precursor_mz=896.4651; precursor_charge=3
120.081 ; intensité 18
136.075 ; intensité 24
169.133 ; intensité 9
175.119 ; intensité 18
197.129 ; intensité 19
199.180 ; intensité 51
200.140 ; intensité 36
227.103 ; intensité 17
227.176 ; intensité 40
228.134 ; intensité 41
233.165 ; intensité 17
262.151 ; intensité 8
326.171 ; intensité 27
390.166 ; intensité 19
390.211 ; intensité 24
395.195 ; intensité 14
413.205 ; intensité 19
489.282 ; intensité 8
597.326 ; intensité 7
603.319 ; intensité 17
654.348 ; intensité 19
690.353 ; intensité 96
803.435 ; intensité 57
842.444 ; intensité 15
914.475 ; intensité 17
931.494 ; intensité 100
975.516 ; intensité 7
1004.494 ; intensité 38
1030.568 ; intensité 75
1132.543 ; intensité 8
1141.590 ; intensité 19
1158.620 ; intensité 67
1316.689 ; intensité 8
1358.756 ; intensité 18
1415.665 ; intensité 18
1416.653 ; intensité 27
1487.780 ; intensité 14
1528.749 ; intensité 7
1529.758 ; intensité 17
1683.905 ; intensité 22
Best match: IIVDSSPEYPVESIQVQISNVQSR, probability 99%
Mods: none
Formula: C117H191N31O41
Precursor mass error: -2.9 ppm
Backbone bonds with an ion: 13 of 23
Taxon: Solanum lycopersicum
Stretches of unproven order: V3-Y9, P10-V11, E12-I14
Peak labels: y8 at 931.49 | y6 at 690.35 | y9 at 1030.57 | y10 at 1158.62 | y7 at 803.44 | a2 at 199.18 | int QV at 228.13 | b2 at 227.18 | b9 at 1004.49 | int QV-CO at 200.14 | int PVE at 326.17 | Y immonium at 136.08 | y3 at 390.21 | y15 at 1683.91 | int PV at 197.13 | int PVESIQ at 654.35 | y10-NH3 at 1141.59 | int PEY at 390.17 | int PVES at 413.21 | y1 at 175.12 | int PE at 227.10 | b14 at 1529.76 | y8-NH3 at 914.48 | y5 at 603.32 | y13 at 1487.78 | int PV-CO at 169.13 | y2 at 262.15 | y4 at 489.28 | b6-H2O at 597.33

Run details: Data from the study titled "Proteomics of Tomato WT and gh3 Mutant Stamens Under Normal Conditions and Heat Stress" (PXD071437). Sample organism: Solanum lycopersicum. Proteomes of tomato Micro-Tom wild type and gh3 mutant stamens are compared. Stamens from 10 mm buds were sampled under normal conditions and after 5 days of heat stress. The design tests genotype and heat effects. Recorded for this sample: strain: Micro-Tom; material: stamens from 10 mm floral buds. Enzyme used for proteolysis: trypsin. The peptides were measured on Q Exactive.